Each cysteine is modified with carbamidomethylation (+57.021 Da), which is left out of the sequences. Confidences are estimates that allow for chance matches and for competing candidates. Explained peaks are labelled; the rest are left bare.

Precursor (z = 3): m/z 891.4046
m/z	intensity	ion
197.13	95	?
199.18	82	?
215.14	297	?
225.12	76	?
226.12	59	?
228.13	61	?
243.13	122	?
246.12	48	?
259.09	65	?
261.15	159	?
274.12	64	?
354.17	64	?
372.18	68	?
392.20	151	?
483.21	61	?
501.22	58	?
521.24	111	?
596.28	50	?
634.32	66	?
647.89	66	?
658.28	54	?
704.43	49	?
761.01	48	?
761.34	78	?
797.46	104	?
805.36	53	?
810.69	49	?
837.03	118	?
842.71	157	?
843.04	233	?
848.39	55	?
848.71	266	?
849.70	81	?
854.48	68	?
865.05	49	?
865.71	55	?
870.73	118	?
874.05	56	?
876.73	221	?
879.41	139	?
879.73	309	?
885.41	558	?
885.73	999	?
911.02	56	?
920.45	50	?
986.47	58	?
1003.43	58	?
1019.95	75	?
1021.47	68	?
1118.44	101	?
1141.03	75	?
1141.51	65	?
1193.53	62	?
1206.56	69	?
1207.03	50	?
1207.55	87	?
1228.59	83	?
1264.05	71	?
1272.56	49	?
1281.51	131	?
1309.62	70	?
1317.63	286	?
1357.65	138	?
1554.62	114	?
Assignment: unassigned
Observed mass: 2671.192 Da

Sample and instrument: Sample organism: Mus musculus. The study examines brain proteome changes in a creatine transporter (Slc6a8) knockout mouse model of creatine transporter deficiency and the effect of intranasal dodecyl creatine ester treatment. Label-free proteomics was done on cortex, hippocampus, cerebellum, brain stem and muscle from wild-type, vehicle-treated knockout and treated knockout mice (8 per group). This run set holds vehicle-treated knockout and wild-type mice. Digestion: trypsin. Mass spectrometer Q Exactive HF, fragmentation HCD.